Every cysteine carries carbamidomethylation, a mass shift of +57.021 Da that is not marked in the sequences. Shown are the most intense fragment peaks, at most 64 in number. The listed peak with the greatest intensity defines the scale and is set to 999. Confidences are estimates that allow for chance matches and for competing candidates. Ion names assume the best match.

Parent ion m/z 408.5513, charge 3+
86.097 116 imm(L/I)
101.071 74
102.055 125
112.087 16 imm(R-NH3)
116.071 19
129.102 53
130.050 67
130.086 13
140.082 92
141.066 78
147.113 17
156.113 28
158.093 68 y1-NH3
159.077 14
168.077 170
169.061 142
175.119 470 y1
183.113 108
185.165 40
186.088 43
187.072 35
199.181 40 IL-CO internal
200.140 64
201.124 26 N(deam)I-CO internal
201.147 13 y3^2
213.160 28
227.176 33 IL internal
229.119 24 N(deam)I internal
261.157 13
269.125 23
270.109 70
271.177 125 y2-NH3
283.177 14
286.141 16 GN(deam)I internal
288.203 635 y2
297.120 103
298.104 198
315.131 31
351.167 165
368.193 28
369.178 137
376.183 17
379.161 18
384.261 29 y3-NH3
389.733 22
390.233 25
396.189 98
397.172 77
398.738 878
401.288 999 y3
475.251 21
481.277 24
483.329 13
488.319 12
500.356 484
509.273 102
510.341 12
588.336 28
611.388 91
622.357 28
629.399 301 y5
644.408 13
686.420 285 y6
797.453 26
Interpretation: GSMYVGN(deam)ILLR
Match probability: 0.90
Other contenders: nothing close
Modifications: deamidation on N7
Elemental formula: C54H90N14O16S
Share of listed intensity explained: 45%
Bond coverage: 5 of 10
Precursor neutral mass: 1222.632 Da

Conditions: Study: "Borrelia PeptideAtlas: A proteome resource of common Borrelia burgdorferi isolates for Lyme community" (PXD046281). Organism(s): Borreliella burgdorferi. Sample details: run type: fraction series; strain: B31-5A4; extract: total proteome, high pH reversed-phase fractionation; fraction: fraction 9.